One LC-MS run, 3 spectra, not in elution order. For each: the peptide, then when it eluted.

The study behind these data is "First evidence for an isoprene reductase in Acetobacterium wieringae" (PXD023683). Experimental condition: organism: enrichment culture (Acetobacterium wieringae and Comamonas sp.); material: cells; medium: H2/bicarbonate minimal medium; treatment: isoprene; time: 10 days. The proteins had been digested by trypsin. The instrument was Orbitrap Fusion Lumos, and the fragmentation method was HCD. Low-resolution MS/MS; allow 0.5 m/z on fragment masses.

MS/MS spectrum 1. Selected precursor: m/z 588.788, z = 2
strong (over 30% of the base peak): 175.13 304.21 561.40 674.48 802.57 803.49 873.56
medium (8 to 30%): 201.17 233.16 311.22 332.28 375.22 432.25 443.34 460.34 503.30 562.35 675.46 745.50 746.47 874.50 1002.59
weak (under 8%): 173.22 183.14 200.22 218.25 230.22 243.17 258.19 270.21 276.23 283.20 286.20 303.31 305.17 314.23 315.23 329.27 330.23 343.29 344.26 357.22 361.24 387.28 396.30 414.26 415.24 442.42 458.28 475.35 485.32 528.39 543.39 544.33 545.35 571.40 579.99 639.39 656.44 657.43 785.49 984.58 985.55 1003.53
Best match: ACEAGAITQNAK (very high, 99%)
Fragment ions: 218.25 = y2 +AK; 332.28 = y3 +N; 460.34 = y4 +Q; 561.40 = y5 +T; 674.48 = y6 +I; 745.50 = y7 +A; 802.57 = y8 +G; 873.56 = y9 +A; 1002.59 = y10 +E; 175.13 = b2 +AC; 304.21 = b3 +E; 375.22 = b4 +A; 432.25 = b5 +G; 503.30 = b6 +A; 200.22 = y2-H2O; 201.17 = y2-NH3; 314.23 = y3-H2O; 315.23 = y3-NH3; 442.42 = y4-H2O; 443.34 = y4-NH3; 543.39 = y5-H2O; 656.44 = y6-H2O; 785.49 = y8-NH3; 984.58 = y10-H2O; 286.20 = b3-H2O; 357.22 = b4-H2O; 414.26 = b5-H2O; 485.32 = b6-H2O; 276.23 = a3; 579.99 = precursor-H2O++; 562.35 = y5 isotope; 675.46 = y6 isotope; 746.47 = y7 isotope; 803.49 = y8 isotope; 874.50 = y9 isotope; 1003.53 = y10 isotope
RT: 25.6 min

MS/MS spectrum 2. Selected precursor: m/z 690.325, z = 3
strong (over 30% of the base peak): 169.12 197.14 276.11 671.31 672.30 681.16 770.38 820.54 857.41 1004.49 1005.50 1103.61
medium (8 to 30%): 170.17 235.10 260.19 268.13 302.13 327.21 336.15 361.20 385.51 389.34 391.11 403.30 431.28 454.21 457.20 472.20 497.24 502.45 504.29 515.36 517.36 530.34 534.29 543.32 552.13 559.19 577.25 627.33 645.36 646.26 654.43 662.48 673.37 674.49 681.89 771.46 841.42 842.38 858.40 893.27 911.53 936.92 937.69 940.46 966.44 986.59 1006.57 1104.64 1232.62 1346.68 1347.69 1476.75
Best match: PVAYYENEVFSVHEETR (very high, 99%)
Fragment ions: 276.11 = y2 +TR; 534.29 = y4 +EE; 671.31 = y5 +H; 770.38 = y6 +V; 857.41 = y7 +S; 1004.49 = y8 +F; 1103.61 = y9 +V; 1232.62 = y10 +E; 1346.68 = y11 +N; 936.92 = y15++; 986.59 = y16++ +V; 197.14 = b2 +PV; 268.13 = b3 +A; 431.28 = b4 +Y; 966.44 = b8; 543.32 = y9-H2O++; 169.12 = a2; 771.46 = y6 isotope; 858.40 = y7 isotope; 1005.50 = y8 isotope; 1104.64 = y9 isotope
RT: 32.7 min

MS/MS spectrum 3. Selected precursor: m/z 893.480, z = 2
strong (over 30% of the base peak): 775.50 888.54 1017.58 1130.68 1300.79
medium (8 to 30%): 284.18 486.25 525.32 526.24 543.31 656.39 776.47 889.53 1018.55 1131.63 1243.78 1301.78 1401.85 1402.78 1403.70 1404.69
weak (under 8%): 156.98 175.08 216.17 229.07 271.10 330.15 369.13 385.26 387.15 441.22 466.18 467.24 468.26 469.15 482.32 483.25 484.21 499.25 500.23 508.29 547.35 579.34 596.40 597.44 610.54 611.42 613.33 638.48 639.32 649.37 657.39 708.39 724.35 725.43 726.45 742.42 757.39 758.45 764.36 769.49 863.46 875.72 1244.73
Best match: [+43.0058]-INNTGLLEIPMGTTLR (high, 85%)
Fragment ions: 175.08 = y1 +R; 547.35 = y5; 775.50 = y7 +PM; 888.54 = y8 +I; 1017.58 = y9 +E; 1130.68 = y10 +L; 1243.78 = y11 +L; 1300.79 = y12 +G; 1401.85 = y13 +T; 271.10 = b2 +[+43.0058]-IN; 385.26 = b3 +N; 486.25 = b4 +T; 543.31 = b5 +G; 656.39 = b6 +L; 769.49 = b7 +L; 757.39 = y7-H2O; 468.26 = b4-H2O; 525.32 = b5-H2O; 638.48 = b6-H2O; 639.32 = b6-NH3; 657.39 = b6 isotope; 776.47 = y7 isotope; 889.53 = y8 isotope; 1018.55 = y9 isotope; 1131.63 = y10 isotope; 1244.73 = y11 isotope; 1301.78 = y12 isotope
RT: 43.8 min